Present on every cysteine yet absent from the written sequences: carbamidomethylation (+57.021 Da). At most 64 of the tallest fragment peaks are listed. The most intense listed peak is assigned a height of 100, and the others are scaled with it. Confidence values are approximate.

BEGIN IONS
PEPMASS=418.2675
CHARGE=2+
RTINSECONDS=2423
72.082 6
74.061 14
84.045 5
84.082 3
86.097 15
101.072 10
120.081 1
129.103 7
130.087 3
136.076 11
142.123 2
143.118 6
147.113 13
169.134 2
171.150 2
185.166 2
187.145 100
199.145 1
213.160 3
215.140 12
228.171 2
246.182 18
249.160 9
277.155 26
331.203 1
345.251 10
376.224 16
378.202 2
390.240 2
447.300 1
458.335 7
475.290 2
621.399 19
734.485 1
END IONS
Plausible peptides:
1) TLYLVVK	0.99
Theoretical neutral mass: 834.5215 Da
Precursor error: -1.2 ppm
Cleavages seen: 6 of 6
Organism: Gibberella zeae
Assigned peaks: imm V = 72.082, a_1 = 74.061, imm K-NH3 = 84.082, imm L/I = 86.097, y_1-H2O = 129.103, y_1-NH3 = 130.087, imm Y = 136.076, y_1 = 147.113, internal VV-CO = 171.150, internal LV-CO = 185.166, a_2 = 187.145, internal VV = 199.145, internal LV = 213.160, b_2 = 215.140, y_2-H2O = 228.171, y_2 = 246.182, internal LY-CO = 249.160, internal LY = 277.155, y_3 = 345.251, internal YLV = 376.224, b_3 = 378.202, internal LYL = 390.240, y_4 = 458.335, internal YLVV = 475.290, y_5 = 621.399, y_6 = 734.485

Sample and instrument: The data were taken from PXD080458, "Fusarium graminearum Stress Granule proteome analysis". Organism of origin: Fusarium graminearum. Experimental condition: extract: stress granule-enriched fraction. The peptides come from proteins digested with trypsin. Acquired on Q Exactive.